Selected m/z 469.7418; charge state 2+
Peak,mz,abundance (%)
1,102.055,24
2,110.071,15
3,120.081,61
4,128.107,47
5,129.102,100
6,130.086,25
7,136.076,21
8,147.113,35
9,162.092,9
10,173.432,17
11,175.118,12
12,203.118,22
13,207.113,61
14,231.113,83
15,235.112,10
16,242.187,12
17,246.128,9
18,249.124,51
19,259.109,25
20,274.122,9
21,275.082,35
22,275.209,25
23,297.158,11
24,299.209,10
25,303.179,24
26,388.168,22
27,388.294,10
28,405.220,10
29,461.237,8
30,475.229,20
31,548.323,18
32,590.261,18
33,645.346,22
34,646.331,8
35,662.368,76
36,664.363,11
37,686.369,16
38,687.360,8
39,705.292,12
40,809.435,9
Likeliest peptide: [+42.0106]-SFNC[+57.0215]LKK 0.90
Modifications: acetylation on the N-terminus and carbamidomethylation on C4 | Elemental formula: C41H67N11O12S | Precursor mass error: -0.1 ppm | Intensity explained: 56% | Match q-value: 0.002 | Protein's organism: Fusobacterium nucleatum | Precursor neutral mass: 937.469 Da | Residues whose order the peaks leave open: none
What each peak is: 102.06 -> a1 | 120.08 -> Imm-F | 129.10 -> y1-H2O | 130.09 -> y1-NH3 | 147.11 -> y1 | 242.19 -> internal LK | 246.13 -> internal C[+57.0215]L-CO | 249.12 -> a2 | 259.11 -> b2-H2O | 274.12 -> internal C[+57.0215]L | 275.08 -> internal NC[+57.0215] | 275.21 -> y2 | 388.17 -> internal NC[+57.0215]L | 388.29 -> y3 | 405.22 -> y6++ | 548.32 -> y4 | 645.35 -> y5-NH3 | 662.37 -> y5 | 809.44 -> y6

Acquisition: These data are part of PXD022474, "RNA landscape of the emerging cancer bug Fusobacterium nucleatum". The analysed material came from Fusobacterium nucleatum subsp. nucleatum ATCC 23726. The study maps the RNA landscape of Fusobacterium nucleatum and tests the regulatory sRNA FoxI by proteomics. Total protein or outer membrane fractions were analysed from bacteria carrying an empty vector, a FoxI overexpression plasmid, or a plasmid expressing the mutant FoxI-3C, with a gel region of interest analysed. Sample conditions: strain: ATCC 23726. The protease here was trypsin. Tandem mass spectra were obtained on Orbitrap Fusion by means of HCD fragmentation.